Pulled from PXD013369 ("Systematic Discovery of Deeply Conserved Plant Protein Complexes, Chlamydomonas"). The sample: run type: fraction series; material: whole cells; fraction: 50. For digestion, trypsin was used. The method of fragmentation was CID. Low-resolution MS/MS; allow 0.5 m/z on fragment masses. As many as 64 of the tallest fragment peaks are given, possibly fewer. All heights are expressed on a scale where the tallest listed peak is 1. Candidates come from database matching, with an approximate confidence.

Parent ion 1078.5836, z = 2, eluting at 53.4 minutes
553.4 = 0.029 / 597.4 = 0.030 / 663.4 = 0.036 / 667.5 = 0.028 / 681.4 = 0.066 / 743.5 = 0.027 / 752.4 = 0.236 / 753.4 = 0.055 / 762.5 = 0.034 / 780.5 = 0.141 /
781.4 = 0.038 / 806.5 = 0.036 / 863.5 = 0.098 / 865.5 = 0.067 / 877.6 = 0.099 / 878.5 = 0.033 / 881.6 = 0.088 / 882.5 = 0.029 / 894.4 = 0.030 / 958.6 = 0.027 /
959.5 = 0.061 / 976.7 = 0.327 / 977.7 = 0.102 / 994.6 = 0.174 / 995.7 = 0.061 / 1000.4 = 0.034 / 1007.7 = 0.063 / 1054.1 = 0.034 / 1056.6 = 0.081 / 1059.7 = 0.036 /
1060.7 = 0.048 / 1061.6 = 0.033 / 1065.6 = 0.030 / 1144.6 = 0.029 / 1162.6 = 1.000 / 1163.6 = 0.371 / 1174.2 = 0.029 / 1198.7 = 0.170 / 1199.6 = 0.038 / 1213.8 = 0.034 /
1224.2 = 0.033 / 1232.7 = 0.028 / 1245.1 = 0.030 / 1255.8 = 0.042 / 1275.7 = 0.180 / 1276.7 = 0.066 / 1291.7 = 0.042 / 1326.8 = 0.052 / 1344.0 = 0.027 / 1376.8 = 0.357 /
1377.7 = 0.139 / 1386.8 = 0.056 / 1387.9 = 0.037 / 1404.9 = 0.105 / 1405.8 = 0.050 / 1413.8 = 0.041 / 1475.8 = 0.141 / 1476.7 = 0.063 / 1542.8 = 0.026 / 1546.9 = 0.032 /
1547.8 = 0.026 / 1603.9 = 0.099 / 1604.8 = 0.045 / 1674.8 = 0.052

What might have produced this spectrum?
PLVTAAGAVTLPAEIPEGAEIH
Reliability: 0.99

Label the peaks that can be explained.
b6 (553.4), b8-18 (663.4), b8 (681.4), y7 (752.4), y7 13C (753.4), b9-18 (762.5), b9 (780.5), b9 13C (781.4), b10-18 (863.5), y8 (865.5), b10 (881.6), b10 13C (882.5), b11-18 (976.7), b11-18 13C (977.7), b11 (994.6), b11 13C (995.7), y10 (1065.6), y11-18 (1144.6), y11 (1162.6), y11 13C (1163.6), y12 (1275.7), y12 13C (1276.7), b14 (1291.7), y13 (1376.8), y13 13C (1377.7), b15-18 (1386.8), b15-18 13C (1387.9), b15 (1404.9), b15 13C (1405.8), y14 (1475.8), y14 13C (1476.7), y15 (1546.9), y15 13C (1547.8), y16 (1603.9), y16 13C (1604.8), y17 (1674.8)